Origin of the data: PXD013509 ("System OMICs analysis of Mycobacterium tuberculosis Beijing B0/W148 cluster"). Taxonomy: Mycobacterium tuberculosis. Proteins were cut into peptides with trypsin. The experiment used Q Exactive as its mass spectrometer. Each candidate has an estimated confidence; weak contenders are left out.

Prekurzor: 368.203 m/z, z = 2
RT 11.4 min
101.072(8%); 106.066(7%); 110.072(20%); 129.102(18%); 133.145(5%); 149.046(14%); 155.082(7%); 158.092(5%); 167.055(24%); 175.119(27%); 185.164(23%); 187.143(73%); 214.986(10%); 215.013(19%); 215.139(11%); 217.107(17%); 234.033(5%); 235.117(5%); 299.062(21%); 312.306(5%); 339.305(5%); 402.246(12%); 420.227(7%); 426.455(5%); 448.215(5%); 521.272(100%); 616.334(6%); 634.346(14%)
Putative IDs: {"TLGTTSR": "95%"}
Share of listed intensity explained: 50% | Cleavages seen: 3 of 6 | From protein: Ribonuclease E (rne, P71905) | Measured neutral mass: 734.391 Da
Ions assigned: 521.272 (y5) | 187.143 (a2) | 175.119 (y1) | 634.346 (y6) | 215.139 (b2) | 616.334 (y6-H2O) | 158.092 (y1-NH3)